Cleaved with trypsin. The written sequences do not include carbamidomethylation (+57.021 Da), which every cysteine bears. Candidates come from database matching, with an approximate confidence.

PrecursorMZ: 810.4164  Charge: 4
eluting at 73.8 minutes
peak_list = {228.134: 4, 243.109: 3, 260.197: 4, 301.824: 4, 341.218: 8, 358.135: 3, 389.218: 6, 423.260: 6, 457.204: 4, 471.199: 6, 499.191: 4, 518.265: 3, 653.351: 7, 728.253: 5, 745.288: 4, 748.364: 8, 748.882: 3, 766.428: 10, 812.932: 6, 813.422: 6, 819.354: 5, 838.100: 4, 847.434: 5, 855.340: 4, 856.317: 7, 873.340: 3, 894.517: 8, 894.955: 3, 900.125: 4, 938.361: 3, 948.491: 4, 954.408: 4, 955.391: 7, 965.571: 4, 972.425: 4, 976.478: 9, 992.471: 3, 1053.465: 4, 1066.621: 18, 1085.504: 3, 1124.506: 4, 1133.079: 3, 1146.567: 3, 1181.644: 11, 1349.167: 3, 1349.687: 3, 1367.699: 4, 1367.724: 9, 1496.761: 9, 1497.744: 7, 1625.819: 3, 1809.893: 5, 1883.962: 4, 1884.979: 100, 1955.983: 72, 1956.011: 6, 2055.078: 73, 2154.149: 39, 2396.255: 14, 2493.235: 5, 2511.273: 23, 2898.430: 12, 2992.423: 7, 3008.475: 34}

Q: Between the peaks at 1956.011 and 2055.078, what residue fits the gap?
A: The spacing of 99.067 matches valine (V), whose residue mass is 99.068.

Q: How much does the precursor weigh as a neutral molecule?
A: 3237.636 Da, i.e. (m/z − 1.00728) × 4.

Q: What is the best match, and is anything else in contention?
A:
- LVQSNWDNQVVAPYKEWDTAKLTEYLK | secure

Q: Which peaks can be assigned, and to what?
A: 228.134 internal VQ; 243.109 internal NQ; 260.197 y2; 341.218 b3; 358.135 internal DNQ; 389.218 internal PYK; 423.260 y3; 457.204 internal DNQV; 518.265 internal PYKE; 653.351 y5; 748.882 y12²⁺; 766.428 y6; 812.932 y13²⁺; 965.571 y8; 1066.621 y9; 1085.504 b9; 1181.644 y10; 1349.167 y22²⁺; 1367.724 y11; 1496.761 y12; 1884.979 y15; 1956.011 y16; 2055.078 y17; 2154.149 y18; 2396.255 y20; 2511.273 y21; 2898.430 y24; 3008.475 y25-H2O

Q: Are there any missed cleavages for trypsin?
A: 2 skipped, after K15 and K21.